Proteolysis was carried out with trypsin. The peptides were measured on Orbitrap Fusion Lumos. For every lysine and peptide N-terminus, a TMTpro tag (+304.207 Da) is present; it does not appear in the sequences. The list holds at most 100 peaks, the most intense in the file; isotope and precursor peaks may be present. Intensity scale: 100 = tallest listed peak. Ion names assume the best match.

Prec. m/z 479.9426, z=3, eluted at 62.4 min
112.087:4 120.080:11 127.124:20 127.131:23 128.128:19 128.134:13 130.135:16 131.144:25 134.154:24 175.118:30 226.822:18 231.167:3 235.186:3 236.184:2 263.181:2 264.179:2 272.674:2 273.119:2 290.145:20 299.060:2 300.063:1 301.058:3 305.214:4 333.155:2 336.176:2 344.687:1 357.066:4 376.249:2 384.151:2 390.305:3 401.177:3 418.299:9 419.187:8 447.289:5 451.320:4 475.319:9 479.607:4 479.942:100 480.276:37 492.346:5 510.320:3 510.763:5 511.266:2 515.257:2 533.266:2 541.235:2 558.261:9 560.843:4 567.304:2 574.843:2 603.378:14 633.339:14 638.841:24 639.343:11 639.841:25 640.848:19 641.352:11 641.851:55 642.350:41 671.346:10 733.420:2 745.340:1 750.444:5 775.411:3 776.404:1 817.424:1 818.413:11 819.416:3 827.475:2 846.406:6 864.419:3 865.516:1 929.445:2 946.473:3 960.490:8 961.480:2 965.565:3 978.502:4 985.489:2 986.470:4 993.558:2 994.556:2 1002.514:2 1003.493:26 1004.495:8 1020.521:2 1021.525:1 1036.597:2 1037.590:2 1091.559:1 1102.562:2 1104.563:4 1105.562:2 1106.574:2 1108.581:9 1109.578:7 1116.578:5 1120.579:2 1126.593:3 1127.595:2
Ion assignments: 112.087: R-NH3 immonium, 120.080: F immonium, 127.124: tag reporter, 127.131: tag reporter, 128.128: tag reporter, 128.134: tag reporter, 130.135: tag reporter, 131.144: tag reporter, 134.154: tag reporter, 175.118: y1, 273.119: y2-NH3, 290.145: y2, 305.214: whole tag, 333.155: int. GQF, 336.176: y5-NH3++, 344.687: y5++, 390.305: a1, 401.177: y3-H2O, 418.299: b1, 419.187: y3, 475.319: b2, 479.942: precursor+++, 480.276: precursor+++ isotope, 510.320: b6++, 510.763: y8++, 511.266: y8++ isotope, 558.261: y4-NH3, 574.843: b7++, 603.378: b3, 671.346: y5-NH3, 733.420: b4-NH3, 750.444: b4, 817.424: y6-H2O, 818.413: y6-NH3, 819.416: y6-NH3 isotope, 946.473: y7-NH3, 1002.514: y8-H2O, 1003.493: y8-NH3, 1004.495: y8-NH3 isotope, 1020.521: y8, 1021.525: y8 isotope
Call: IGQFLREDR [99%]
Theoretical neutral mass: 1436.8061 Da
Backbone bonds with an ion: 7 of 8
Residues the ladder does not order: L5-R6